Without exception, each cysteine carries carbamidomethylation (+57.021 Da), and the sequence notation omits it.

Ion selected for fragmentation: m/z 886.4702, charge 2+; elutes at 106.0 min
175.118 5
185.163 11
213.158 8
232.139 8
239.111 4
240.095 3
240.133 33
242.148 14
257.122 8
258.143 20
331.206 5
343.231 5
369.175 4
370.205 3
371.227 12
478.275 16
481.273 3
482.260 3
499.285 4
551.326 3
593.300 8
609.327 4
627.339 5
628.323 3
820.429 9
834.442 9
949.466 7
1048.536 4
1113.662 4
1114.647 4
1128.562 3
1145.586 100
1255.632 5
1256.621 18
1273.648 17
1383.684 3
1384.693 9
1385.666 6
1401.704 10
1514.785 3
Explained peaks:
| m/z | ion |
|---|---|
| 175.118 | y1 |
| 185.163 | int VL-CO |
| 213.158 | int VL |
| 232.139 | y2 |
| 240.133 | b3-H2O |
| 242.148 | int LQ |
| 257.122 | int QQ |
| 258.143 | b3 |
| 331.206 | y3 |
| 343.231 | a4 |
| 370.205 | int LQQ |
| 371.227 | b4 |
| 478.275 | y4 |
| 481.273 | b5-H2O |
| 482.260 | b5-NH3 |
| 499.285 | b5 |
| 593.300 | y5 |
| 609.327 | b6-H2O |
| 627.339 | b6 |
| 628.323 | y11-H2O²⁺ |
| 820.429 | y7 |
| 949.466 | y8 |
| 1048.536 | y9 |
| 1128.562 | y10-NH3 |
| 1145.586 | y10 |
| 1255.632 | y11-H2O |
| 1256.621 | y11-NH3 |
| 1273.648 | y11 |
| 1383.684 | y12-H2O |
| 1401.704 | y12 |
| 1514.785 | y13 |
Top hit: ASVLQQPVENIDFVGR [99%]
Error: -0.3 ppm
Intensity explained: 88%
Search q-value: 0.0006
Precursor neutral mass: 1770.926 Da

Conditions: Digestion was done with trypsin. Run on Q Exactive.